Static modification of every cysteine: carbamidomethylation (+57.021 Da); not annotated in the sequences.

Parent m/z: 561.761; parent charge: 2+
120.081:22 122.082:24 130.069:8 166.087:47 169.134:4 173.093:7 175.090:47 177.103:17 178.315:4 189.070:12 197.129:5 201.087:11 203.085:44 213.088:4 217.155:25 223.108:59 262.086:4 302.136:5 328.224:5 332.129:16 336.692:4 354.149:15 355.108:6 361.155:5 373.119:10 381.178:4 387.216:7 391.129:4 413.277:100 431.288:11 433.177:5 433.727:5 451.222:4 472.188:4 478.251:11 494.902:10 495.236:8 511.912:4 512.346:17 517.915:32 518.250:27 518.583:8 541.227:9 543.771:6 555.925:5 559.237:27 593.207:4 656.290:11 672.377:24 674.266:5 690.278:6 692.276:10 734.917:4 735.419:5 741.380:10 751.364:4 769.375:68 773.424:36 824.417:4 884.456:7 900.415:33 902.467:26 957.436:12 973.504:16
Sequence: KADEDPIMGF
Assignment confidence: 99%
Share of listed intensity explained: 32%
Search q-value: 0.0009
Protein: Nuclear transport factor 2 (NUTF2, P61970)
Location: 90-99
Taxon: Homo sapiens
Order not shown by the fragments: K1-D5
Peaks accounted for:
imm. F 120.081
y1 166.087
y2 223.108
y3 354.149
b5-H2O 541.227
b5 559.237
b6 656.290
a7 741.380
b7-H2O 751.364
b7 769.375
b8 900.415
b9 957.436

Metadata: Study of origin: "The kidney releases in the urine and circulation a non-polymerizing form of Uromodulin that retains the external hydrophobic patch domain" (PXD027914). The material is from Homo sapiens. The sample: method: Orbitrap Fusion Lumos, chymotrypsin digest, EThcD. The digesting enzyme was chymotrypsin. The method of fragmentation was HCD.